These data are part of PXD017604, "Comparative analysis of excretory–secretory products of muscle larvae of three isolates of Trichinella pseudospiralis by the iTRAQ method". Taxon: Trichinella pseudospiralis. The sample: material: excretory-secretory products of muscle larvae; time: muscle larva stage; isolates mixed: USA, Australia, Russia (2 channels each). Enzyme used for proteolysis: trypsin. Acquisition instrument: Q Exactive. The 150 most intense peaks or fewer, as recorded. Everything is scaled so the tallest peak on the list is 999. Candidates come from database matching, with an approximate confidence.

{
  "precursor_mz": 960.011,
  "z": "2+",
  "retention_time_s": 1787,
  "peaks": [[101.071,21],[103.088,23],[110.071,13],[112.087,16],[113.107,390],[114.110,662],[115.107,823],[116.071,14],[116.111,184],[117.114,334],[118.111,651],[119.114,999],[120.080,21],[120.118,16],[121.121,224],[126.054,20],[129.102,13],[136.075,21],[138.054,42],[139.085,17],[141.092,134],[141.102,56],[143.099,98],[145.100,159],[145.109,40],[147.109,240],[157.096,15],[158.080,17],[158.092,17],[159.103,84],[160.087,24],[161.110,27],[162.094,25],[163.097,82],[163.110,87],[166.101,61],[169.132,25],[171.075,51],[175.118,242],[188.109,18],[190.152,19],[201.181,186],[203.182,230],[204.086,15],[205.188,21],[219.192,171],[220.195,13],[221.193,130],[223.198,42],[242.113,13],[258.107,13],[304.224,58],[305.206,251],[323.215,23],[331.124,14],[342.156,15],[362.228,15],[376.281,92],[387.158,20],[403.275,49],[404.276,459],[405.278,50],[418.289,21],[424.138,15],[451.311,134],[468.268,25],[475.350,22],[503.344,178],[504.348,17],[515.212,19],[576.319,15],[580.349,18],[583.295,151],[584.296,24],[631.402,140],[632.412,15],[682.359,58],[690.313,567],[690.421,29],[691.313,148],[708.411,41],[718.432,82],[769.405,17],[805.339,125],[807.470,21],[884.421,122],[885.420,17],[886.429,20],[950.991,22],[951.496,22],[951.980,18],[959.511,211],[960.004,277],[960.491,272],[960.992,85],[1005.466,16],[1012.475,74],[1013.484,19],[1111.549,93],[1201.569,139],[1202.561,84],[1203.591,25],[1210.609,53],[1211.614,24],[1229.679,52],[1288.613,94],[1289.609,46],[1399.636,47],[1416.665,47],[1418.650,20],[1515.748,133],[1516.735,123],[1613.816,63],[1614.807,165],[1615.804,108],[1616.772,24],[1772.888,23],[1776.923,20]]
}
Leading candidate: [iTRAQ8plex]-VVQSPVTVDGTQNDR
Certainty: near certain, 99%
Mods: an iTRAQ 8-plex tag on the N-terminus; Theoretical neutral mass: 1918.0063 Da
Peak labels: reporter ion 119.11, reporter ion 115.11, reporter ion 114.11, reporter ion 118.11, y6 690.31, b1 404.28, reporter ion 113.11, reporter ion 117.11, precursor^2 960.00, y1 175.12, reporter ion 121.12, reporter ion 116.11, b2 503.34, y6 iso1 691.31, b3 631.40, y11 1201.57, y14 1515.75, y7 805.34, y12 1288.61, a1 376.28, b4 718.43, b9 1229.68, b1 iso1 405.28, y13 1416.67, y13-NH3 1399.64, y12 iso1 1289.61, a2 475.35, precursor-H2O^2 iso1 951.50, precursor-H2O^2 950.99, imm. Q 101.07, y3-NH3 387.16, y4-NH3 515.21, y1-NH3 158.09, b2 iso1 504.35, y9 1005.47, reporter ion 120.12, imm. R-NH3 112.09